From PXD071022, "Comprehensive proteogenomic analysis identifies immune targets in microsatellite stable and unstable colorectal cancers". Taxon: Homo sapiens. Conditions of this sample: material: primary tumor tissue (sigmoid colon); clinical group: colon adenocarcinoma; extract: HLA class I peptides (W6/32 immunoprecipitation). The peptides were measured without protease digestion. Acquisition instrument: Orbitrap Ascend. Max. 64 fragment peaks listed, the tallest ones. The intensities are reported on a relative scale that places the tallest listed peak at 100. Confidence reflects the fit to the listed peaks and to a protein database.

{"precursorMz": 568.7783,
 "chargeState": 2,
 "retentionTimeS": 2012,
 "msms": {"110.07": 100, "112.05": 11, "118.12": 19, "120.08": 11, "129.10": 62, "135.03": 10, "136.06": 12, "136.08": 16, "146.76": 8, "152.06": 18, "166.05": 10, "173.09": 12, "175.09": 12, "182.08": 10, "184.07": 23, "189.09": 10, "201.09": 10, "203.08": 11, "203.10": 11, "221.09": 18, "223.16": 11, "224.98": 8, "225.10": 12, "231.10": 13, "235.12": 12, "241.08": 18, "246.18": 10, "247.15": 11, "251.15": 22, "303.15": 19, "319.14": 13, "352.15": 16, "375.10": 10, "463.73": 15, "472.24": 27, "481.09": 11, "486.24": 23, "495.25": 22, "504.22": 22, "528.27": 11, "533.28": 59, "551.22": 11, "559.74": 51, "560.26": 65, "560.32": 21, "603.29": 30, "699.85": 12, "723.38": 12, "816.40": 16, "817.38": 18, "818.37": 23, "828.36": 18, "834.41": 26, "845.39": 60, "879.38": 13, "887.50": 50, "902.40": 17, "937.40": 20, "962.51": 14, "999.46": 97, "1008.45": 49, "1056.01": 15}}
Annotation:
303.15,y2
504.22,y4
603.29,y5
845.39,y7
1008.45,y8
834.41,b7
486.24,b8++
828.36,y7-NH3
816.40,b7-H2O
817.38,b7-NH3
560.26,precursor-NH3++
110.07,H immonium
120.08,F immonium
136.08,Y immonium
Suggested sequence: KYNQVNSHF (0.99)
PTMs: none | Molecular formula: C51H73N15O15 | Theoretical neutral mass: 1135.5411 Da | Precursor error: +0.9 ppm | Matched intensity: 34% | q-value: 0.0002 | Organism: Homo sapiens | Order not shown by the fragments: N3-Q4, N6-S7